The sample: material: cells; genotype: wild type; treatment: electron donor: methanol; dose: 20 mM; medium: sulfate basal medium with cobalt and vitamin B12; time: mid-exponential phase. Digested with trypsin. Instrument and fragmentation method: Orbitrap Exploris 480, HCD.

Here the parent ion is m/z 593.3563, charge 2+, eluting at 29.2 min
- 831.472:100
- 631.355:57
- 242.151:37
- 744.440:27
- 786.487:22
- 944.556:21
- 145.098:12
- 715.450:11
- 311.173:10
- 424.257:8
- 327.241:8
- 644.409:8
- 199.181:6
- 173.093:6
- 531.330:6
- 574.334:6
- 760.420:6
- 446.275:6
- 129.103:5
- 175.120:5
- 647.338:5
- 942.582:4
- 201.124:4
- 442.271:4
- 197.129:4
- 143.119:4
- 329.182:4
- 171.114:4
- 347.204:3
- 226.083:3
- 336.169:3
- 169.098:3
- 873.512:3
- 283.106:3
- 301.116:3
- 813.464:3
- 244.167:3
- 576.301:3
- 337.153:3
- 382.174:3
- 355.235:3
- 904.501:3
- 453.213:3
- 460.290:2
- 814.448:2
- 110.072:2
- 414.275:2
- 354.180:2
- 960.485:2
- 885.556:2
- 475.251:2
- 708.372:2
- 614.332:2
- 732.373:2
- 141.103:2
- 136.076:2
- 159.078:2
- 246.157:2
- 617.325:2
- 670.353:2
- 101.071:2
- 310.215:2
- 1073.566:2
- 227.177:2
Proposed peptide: AGLISLGQVTAR
Confidence: near certain, 99%
PTMs: none
Precursor error: +8.7 ppm
Bond coverage: 9 of 11
Source protein: Short-chain dehydrogenase (C3Y92_20360, A0A4P6HQN3)
Measured neutral mass: 1184.698 Da
Peaks accounted for:
- 831.472:100 [y8]
- 631.355:57 [y6]
- 242.151:37 [b3]
- 744.440:27 [y7]
- 786.487:22 [?]
- 944.556:21 [y9]
- 145.098:12 [internal TA-CO]
- 715.450:11 [?]
- 311.173:10 [internal QVT-H2O]
- 424.257:8 [b5-H2O]
- 327.241:8 [a4]
- 644.409:8 [?]
- 199.181:6 [internal LI-CO]
- 173.093:6 [internal TA]
- 531.330:6 [?]
- 574.334:6 [y5]
- 760.420:6 [?]
- 446.275:6 [y4]
- 129.103:5 [?]
- 175.120:5 [y1]
- 647.338:5 [?]
- 942.582:4 [?]
- 201.124:4 [internal IS]
- 442.271:4 [b5]
- 197.129:4 [?]
- 143.119:4 [internal GL-CO]
- 329.182:4 [internal QVT]
- 171.114:4 [internal GL]
- 347.204:3 [y3]
- 226.083:3 [?]
- 336.169:3 [?]
- 169.098:3 [?]
- 873.512:3 [?]
- 283.106:3 [?]
- 301.116:3 [?]
- 813.464:3 [y8-H2O]
- 244.167:3 [?]
- 576.301:3 [?]
- 337.153:3 [?]
- 382.174:3 [?]
- 355.235:3 [b4]
- 904.501:3 [?]
- 453.213:3 [?]
- 460.290:2 [?]
- 814.448:2 [y8-NH3]
- 110.072:2 [?]
- 414.275:2 [a5]
- 354.180:2 [?]
- 960.485:2 [?]
- 885.556:2 [?]
- 475.251:2 [?]
- 708.372:2 [?]
- 614.332:2 [y6-NH3]
- 732.373:2 [?]
- 141.103:2 [?]
- 136.076:2 [?]
- 159.078:2 [?]
- 246.157:2 [y2]
- 617.325:2 [?]
- 670.353:2 [?]
- 101.071:2 [a2]
- 310.215:2 [?]
- 1073.566:2 [?]
- 227.177:2 [internal LI]
Probably mixed in: ENGVAALATAIR (2+, m/z 593.34): b3 = 301.116 | y4 = 460.290 | y5 = 531.330 | y6 = 644.409 | y7 = 715.450 | y8 = 786.487 | y9 = 885.556 | y10 = 942.582